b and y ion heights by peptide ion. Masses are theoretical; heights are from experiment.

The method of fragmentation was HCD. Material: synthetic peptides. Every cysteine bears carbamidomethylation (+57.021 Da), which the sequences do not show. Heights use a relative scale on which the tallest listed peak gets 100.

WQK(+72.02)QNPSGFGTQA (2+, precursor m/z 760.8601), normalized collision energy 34
• m/z: 218.11; Int: 75 y2
• m/z: 315.15; Int: 59 b2
• m/z: 319.16; Int: 24 y3
• m/z: 376.18; Int: 18 y4
• m/z: 515.26; Int: 100 b3
• m/z: 523.25; Int: 18 y5
• m/z: 580.27; Int: 10 y6
• m/z: 643.32; Int: 25 b4
• m/z: 667.30; Int: 11 y7
• m/z: 757.36; Int: 52 b5
• m/z: 764.36; Int: 71 y8
• m/z: 941.45; Int: 12 b7
• m/z: 998.47; Int: 22 b8
• m/z: 1145.54; Int: 21 b9

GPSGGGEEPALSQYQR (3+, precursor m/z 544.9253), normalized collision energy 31
• m/z: 155.08; Int: 4 b2
• m/z: 175.12; Int: 58 y1
• m/z: 242.11; Int: 4 b3
• m/z: 297.65; Int: 3 y4++
• m/z: 303.18; Int: 16 y2
• m/z: 356.16; Int: 3 b5
• m/z: 397.71; Int: 4 y6++
• m/z: 466.24; Int: 28 y3
• m/z: 481.76; Int: 12 y8++
• m/z: 542.22; Int: 9 b7
• m/z: 594.30; Int: 18 y4
• m/z: 671.26; Int: 49 b8
• m/z: 681.33; Int: 100 y5
• m/z: 768.32; Int: 1 b9
• m/z: 794.42; Int: 25 y6
• m/z: 839.35; Int: 25 b10
• m/z: 865.45; Int: 7 y7
• m/z: 962.51; Int: 5 y8
• m/z: 1091.55; Int: 1 y9

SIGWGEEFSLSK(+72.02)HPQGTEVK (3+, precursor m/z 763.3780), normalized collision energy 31
• m/z: 147.11; Int: 70 y1
• m/z: 201.12; Int: 100 b2
• m/z: 246.18; Int: 27 y2
• m/z: 258.14; Int: 29 b3
• m/z: 375.22; Int: 19 y3
• m/z: 444.22; Int: 23 b4
• m/z: 448.24; Int: 29 y8++
• m/z: 501.25; Int: 9 b5
• m/z: 533.29; Int: 7 y5
• m/z: 648.35; Int: 42 y11++
• m/z: 661.35; Int: 9 y6
• m/z: 758.40; Int: 97 y7
• m/z: 759.33; Int: 10 b7
• m/z: 765.40; Int: 34 y13++
• m/z: 814.39; Int: 20 b14++
• m/z: 829.92; Int: 12 y14++
• m/z: 894.44; Int: 80 y15++
• m/z: 895.46; Int: 20 y8
• m/z: 906.93; Int: 7 b16++
• m/z: 922.95; Int: 49 y16++
• m/z: 1015.99; Int: 33 y17++
• m/z: 1044.51; Int: 26 y18++
• m/z: 1095.58; Int: 7 y9
• m/z: 1182.61; Int: 27 y10
• m/z: 1295.70; Int: 28 y11
• m/z: 1382.73; Int: 17 y12
• m/z: 1529.80; Int: 4 y13

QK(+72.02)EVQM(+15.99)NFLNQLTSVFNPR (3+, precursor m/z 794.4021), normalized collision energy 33
• m/z: 175.12; Int: 24 y1
• m/z: 272.17; Int: 31 y2
• m/z: 329.18; Int: 24 b2
• m/z: 386.21; Int: 15 y3
• m/z: 416.70; Int: 13 b6++
• m/z: 458.22; Int: 8 b3
• m/z: 473.72; Int: 7 b7++
• m/z: 533.28; Int: 38 y4
• m/z: 547.25; Int: 14 b8++
• m/z: 557.29; Int: 10 b4
• m/z: 632.35; Int: 14 y5
• m/z: 685.35; Int: 14 b5
• m/z: 719.38; Int: 47 y6
• m/z: 820.43; Int: 100 y7
• m/z: 933.52; Int: 39 y8
• m/z: 946.43; Int: 17 b7
• m/z: 1061.57; Int: 18 y9
• m/z: 1093.50; Int: 11 b8
• m/z: 1175.62; Int: 50 y10
• m/z: 1206.58; Int: 6 b9
• m/z: 1288.70; Int: 7 y11

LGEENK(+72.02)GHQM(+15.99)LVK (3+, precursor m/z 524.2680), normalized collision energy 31
• m/z: 147.11; Int: 53 y1
• m/z: 171.11; Int: 47 b2
• m/z: 246.18; Int: 18 y2
• m/z: 300.16; Int: 7 b3
• m/z: 317.68; Int: 1 y5++
• m/z: 359.27; Int: 4 y3
• m/z: 386.21; Int: 6 y6++
• m/z: 414.72; Int: 13 y7++
• m/z: 469.22; Int: 2 b8++
• m/z: 506.30; Int: 6 y4
• m/z: 514.78; Int: 6 y8++
• m/z: 533.25; Int: 1 b9++
• m/z: 571.80; Int: 22 y9++
• m/z: 606.77; Int: 12 b10++
• m/z: 634.36; Int: 9 y5
• m/z: 636.32; Int: 27 y10++
• m/z: 663.31; Int: 4 b11++
• m/z: 700.85; Int: 30 y11++
• m/z: 712.85; Int: 2 b12++
• m/z: 729.36; Int: 100 y12++
• m/z: 743.36; Int: 2 b6
• m/z: 771.42; Int: 12 y6
• m/z: 1028.56; Int: 6 y8
• m/z: 1142.60; Int: 5 y9
• m/z: 1212.53; Int: 5 b10
• m/z: 1271.64; Int: 1 y10

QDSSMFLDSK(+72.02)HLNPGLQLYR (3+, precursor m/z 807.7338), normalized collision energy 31
• m/z: 175.12; Int: 100 y1
• m/z: 244.09; Int: 21 b2
• m/z: 331.12; Int: 5 b3
• m/z: 338.18; Int: 49 y2
• m/z: 375.22; Int: 2 y6++
• m/z: 418.16; Int: 6 b4
• m/z: 423.75; Int: 9 y7++
• m/z: 451.27; Int: 48 y3
• m/z: 537.31; Int: 2 y9++
• m/z: 579.32; Int: 10 y4
• m/z: 605.84; Int: 14 y10++
• m/z: 692.41; Int: 8 y5
• m/z: 749.41; Int: 16 y12++
• m/z: 806.93; Int: 7 y13++
• m/z: 846.48; Int: 59 y7
• m/z: 863.47; Int: 83 y14++
• m/z: 865.40; Int: 4 b15++
• m/z: 924.38; Int: 1 b8
• m/z: 937.00; Int: 30 y15++
• m/z: 960.53; Int: 28 y8
• m/z: 1002.52; Int: 8 y16++
• m/z: 1046.04; Int: 3 y17++
• m/z: 1073.61; Int: 22 y9
• m/z: 1089.55; Int: 5 y18++
• m/z: 1210.67; Int: 9 y10
• m/z: 1348.58; Int: 1 b11
• m/z: 1497.82; Int: 4 y12

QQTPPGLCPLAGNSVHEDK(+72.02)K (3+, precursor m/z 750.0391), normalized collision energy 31
• m/z: 147.11; Int: 47 y1
• m/z: 257.12; Int: 100 b2
• m/z: 347.23; Int: 81 y2
• m/z: 358.17; Int: 57 b3
• m/z: 364.68; Int: 36 y5++
• m/z: 414.22; Int: 7 y6++
• m/z: 552.28; Int: 18 b5
• m/z: 578.78; Int: 58 y10++
• m/z: 609.30; Int: 20 b6
• m/z: 635.33; Int: 33 y11++
• m/z: 683.85; Int: 43 y12++
• m/z: 722.38; Int: 15 b7
• m/z: 728.36; Int: 39 y5
• m/z: 827.43; Int: 4 y6
• m/z: 893.93; Int: 9 b17++
• m/z: 914.46; Int: 23 y7
• m/z: 979.47; Int: 4 b9
• m/z: 1028.50; Int: 21 y8
• m/z: 1085.52; Int: 51 y9
• m/z: 1156.56; Int: 6 y10
• m/z: 1220.61; Int: 2 b12
• m/z: 1366.70; Int: 41 y12

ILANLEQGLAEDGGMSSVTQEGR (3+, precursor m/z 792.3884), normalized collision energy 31
• m/z: 175.12; Int: 36 y1
• m/z: 181.10; Int: 1 y3++
• m/z: 227.18; Int: 25 b2
• m/z: 232.14; Int: 26 y2
• m/z: 295.65; Int: 2 y5++
• m/z: 298.21; Int: 5 b3
• m/z: 345.18; Int: 5 y6++
• m/z: 361.18; Int: 18 y3
• m/z: 412.26; Int: 11 b4
• m/z: 432.21; Int: 11 y8++
• m/z: 489.24; Int: 18 y4
• m/z: 525.34; Int: 12 b5
• m/z: 526.25; Int: 2 y10++
• m/z: 554.76; Int: 1 y11++
• m/z: 590.29; Int: 100 y5
• m/z: 654.38; Int: 6 b6
• m/z: 689.36; Int: 27 y6
• m/z: 776.39; Int: 77 y7
• m/z: 782.44; Int: 5 b7
• m/z: 839.46; Int: 19 b8
• m/z: 863.42; Int: 95 y8
• m/z: 952.55; Int: 12 b9
• m/z: 994.46; Int: 16 y9
• m/z: 1023.58; Int: 12 b10
• m/z: 1051.48; Int: 22 y10
• m/z: 1108.51; Int: 9 y11
• m/z: 1152.63; Int: 2 b11
• m/z: 1223.53; Int: 23 y12
• m/z: 1267.65; Int: 3 b12
• m/z: 1352.57; Int: 6 y13
• m/z: 1381.70; Int: 7 b14
• m/z: 1423.61; Int: 7 y14

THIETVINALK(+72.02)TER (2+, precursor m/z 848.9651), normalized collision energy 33
• m/z: 175.12; Int: 19 y1
• m/z: 239.11; Int: 100 b2
• m/z: 352.20; Int: 42 b3
• m/z: 405.21; Int: 4 y3
• m/z: 481.24; Int: 14 b4
• m/z: 582.29; Int: 6 b5
• m/z: 605.33; Int: 7 y4
• m/z: 681.36; Int: 6 b6
• m/z: 718.41; Int: 8 y5
• m/z: 789.45; Int: 6 y6
• m/z: 798.44; Int: 9 y13++
• m/z: 903.49; Int: 32 y7
• m/z: 1016.57; Int: 41 y8
• m/z: 1115.64; Int: 29 y9
• m/z: 1216.69; Int: 38 y10
• m/z: 1345.73; Int: 65 y11
• m/z: 1458.82; Int: 79 y12

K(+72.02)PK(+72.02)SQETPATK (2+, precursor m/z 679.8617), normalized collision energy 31
• m/z: 147.11; Int: 29 y1
• m/z: 248.16; Int: 44 y2
• m/z: 298.18; Int: 36 b2
• m/z: 319.20; Int: 7 y3
• m/z: 357.20; Int: 2 b5++
• m/z: 416.25; Int: 65 y4
• m/z: 421.72; Int: 1 b6++
• m/z: 431.22; Int: 1 y8++
• m/z: 472.24; Int: 4 b7++
• m/z: 498.29; Int: 53 b3
• m/z: 517.30; Int: 16 y5
• m/z: 531.28; Int: 5 y9++
• m/z: 556.29; Int: 2 b9++
• m/z: 579.80; Int: 100 y10++
• m/z: 585.32; Int: 7 b4
• m/z: 606.81; Int: 1 b10++
• m/z: 646.34; Int: 11 y6
• m/z: 713.38; Int: 8 b5
• m/z: 774.40; Int: 13 y7
• m/z: 842.43; Int: 12 b6
• m/z: 861.43; Int: 48 y8
• m/z: 943.47; Int: 21 b7
• m/z: 1061.55; Int: 24 y9
• m/z: 1111.56; Int: 3 b9
• m/z: 1158.60; Int: 28 y10
• m/z: 1212.61; Int: 2 b10